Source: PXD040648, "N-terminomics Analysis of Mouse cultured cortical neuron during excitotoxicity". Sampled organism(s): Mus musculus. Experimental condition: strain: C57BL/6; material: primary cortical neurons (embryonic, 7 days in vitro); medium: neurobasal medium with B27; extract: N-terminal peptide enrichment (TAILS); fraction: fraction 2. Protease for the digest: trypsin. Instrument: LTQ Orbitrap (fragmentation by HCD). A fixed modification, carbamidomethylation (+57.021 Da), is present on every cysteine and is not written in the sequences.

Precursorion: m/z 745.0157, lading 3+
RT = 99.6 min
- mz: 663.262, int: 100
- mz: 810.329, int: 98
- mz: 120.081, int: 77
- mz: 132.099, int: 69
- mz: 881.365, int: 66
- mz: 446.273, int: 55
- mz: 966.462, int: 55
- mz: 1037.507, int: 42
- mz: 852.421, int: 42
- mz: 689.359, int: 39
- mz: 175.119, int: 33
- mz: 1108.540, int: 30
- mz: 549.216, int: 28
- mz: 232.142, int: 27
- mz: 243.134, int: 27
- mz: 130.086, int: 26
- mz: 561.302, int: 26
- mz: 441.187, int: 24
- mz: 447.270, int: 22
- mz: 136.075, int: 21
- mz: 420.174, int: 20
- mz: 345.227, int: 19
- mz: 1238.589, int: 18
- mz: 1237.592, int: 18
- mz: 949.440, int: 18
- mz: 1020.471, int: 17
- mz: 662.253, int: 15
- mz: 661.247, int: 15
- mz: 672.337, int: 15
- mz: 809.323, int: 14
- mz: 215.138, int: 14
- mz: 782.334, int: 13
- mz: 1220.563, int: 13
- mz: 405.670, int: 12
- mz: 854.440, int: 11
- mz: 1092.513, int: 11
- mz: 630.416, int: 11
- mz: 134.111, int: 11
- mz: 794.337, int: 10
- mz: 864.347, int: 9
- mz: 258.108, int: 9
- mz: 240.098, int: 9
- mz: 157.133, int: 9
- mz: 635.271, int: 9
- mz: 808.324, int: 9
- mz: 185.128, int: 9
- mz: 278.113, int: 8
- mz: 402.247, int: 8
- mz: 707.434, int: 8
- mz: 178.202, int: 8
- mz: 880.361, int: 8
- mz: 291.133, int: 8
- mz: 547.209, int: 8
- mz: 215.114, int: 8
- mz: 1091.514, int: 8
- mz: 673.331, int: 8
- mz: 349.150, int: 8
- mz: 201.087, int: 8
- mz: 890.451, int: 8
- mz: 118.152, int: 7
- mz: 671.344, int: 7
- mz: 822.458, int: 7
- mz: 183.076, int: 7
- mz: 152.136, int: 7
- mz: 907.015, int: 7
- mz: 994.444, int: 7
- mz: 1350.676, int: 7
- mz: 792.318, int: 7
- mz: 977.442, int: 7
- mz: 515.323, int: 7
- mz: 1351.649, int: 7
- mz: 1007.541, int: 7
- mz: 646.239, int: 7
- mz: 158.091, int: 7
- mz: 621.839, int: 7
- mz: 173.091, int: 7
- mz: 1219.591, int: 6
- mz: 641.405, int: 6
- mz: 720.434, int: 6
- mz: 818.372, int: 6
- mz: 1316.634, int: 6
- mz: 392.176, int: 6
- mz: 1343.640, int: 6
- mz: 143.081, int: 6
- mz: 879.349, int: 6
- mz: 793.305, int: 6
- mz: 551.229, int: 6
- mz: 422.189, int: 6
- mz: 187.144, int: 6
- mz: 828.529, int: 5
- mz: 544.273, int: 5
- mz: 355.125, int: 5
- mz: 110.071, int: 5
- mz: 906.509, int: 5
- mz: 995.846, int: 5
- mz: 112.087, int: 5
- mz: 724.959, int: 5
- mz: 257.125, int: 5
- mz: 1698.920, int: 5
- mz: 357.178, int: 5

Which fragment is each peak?
112.087 imm R-NH3, 120.081 imm F, 134.111 a1+, 136.075 imm Y, 158.091 y1-NH3+, 175.119 y1+, 215.114 y2-NH3+, 232.142 y2+, 257.125 int(AAN), 345.227 y3+, 349.150 int(ANY), 422.189 b3+, 446.273 y4+, 544.273 y5-NH3+, 551.229 b4+, 561.302 y5+, 671.344 y6-H2O+, 672.337 y6-NH3+, 689.359 y6+, 794.337 b6-H2O+, 852.421 y7+, 949.440 y8-NH3+, 966.462 y8+, 1020.471 y9-NH3+, 1037.507 y9+, 1091.514 y10-NH3+, 1092.513 y10-NH3+ 13C, 1108.540 y10+, 1219.591 y11-H2O+, 1220.563 y11-NH3+, 1237.592 y11+, 1238.589 y11+ 13C, 1350.676 y12+

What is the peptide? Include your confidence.
#1 [Dimethyl:2H(4)]-EMEENFALEAANYQDTIGR, high

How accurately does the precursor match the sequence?
The theoretical m/z is 745.0175, which gives an error of -2.4 ppm.